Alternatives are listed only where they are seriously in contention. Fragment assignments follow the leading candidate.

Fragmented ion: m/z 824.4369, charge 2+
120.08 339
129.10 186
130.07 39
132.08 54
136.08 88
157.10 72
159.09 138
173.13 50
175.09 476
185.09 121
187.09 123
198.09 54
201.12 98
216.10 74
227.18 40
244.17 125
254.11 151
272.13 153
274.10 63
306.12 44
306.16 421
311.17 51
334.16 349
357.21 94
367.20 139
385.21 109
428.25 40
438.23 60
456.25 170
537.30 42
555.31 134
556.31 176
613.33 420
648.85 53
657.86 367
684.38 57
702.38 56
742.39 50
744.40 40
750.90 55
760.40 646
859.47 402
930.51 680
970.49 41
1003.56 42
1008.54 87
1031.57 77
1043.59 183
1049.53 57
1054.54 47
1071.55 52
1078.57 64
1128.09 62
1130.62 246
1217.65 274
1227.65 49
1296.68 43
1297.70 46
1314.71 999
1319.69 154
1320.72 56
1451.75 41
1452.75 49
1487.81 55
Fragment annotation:
120.08	Imm-F
129.10	y1-H2O
157.10	internal PS-CO
159.09	Imm-W
173.13	internal SI-CO
185.09	internal PS
198.09	internal NT-H2O
201.12	internal SI
216.10	internal NT
244.17	y2
254.11	internal PSS-H2O
272.13	internal PSS
306.16	a2
334.16	b2
385.21	internal PSSI
456.25	internal PSSIA
555.31	internal PSSIAV
556.31	y5
613.33	y6
648.85	y13-H2O^2+
657.86	y13^2+
742.39	y7-H2O
750.90	y14^2+
760.40	y7
859.47	y8
930.51	y9
1043.59	y10
1130.62	y11
1217.65	y12
1314.71	y13
Rank 1: FWPSSIAVFGPNTPK, fairly high, 90%
Mods: none
Elemental formula: C80H114N18O20
Calculated mass: 1646.8457 Da
Mass error: +8.2 ppm
Bonds covered: 11 of 14
Protein's organism: Cellulophaga lytica
Termini: one end was not made by the enzyme

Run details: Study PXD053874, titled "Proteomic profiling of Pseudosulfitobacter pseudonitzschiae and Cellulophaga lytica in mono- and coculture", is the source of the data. The study covers Cellulophaga lytica and Pseudosulfitobacter pseudonitzschiae. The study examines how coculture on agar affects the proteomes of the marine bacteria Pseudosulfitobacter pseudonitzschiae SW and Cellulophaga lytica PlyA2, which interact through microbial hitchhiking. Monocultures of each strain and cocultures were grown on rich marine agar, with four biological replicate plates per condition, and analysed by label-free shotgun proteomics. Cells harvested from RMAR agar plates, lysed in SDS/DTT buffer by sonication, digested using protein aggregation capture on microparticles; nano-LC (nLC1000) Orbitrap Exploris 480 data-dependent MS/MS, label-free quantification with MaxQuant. Experimental condition: material: cells from agar colonies; medium: RMAR agar (1.2% agar). Enzyme used for proteolysis: trypsin. Acquisition details: instrument Orbitrap Exploris 480, fragmentation HCD.